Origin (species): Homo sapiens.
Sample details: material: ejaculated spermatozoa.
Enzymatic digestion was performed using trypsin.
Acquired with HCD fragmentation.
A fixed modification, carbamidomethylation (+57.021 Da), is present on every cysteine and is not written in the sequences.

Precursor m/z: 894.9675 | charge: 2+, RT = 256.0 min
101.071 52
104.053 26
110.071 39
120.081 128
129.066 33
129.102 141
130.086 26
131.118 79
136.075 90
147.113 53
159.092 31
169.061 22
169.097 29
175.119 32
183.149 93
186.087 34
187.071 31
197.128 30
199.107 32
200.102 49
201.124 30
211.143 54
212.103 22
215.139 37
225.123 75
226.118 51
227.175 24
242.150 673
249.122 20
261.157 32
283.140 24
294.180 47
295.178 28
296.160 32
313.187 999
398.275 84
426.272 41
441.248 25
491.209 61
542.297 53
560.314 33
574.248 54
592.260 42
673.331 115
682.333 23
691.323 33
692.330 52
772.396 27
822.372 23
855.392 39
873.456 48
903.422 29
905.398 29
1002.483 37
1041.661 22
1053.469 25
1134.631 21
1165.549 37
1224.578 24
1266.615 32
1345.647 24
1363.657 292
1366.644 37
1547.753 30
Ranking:
#1 IQAIPTYETVMTFFK [almost certain]
Mods: none
Molecular formula: C85H129N17O23S
Share of listed intensity explained: 80%
Species: Homo sapiens
Observed mass: 1787.920 Da
Annotated peaks: y1 = 147.11 | y2 = 294.18 | y3 = 441.25 | y4 = 542.30 | y5 = 673.33 | y6 = 772.40 | y7 = 873.46 | y8 = 1002.48 | y9 = 1165.55 | y10 = 1266.62 | y11 = 1363.66 | y11++ = 682.33 | y13 = 1547.75 | b2 = 242.15 | b3 = 313.19 | b4 = 426.27 | y1-H2O = 129.10 | y1-NH3 = 130.09 | y11-H2O = 1345.65 | b2-NH3 = 225.12 | b3-H2O = 295.18 | b3-NH3 = 296.16 | a4 = 398.28 | int IP-CO = 183.15 | int PT = 199.11 | int QA = 200.10 | int TV = 201.12 | int IP = 211.14 | int TF = 249.12 | int PTYE = 491.21 | int PTYET = 592.26 | int PTYETV = 691.32 | imm. Q = 101.07 | imm. M = 104.05 | imm. F = 120.08 | imm. Y = 136.08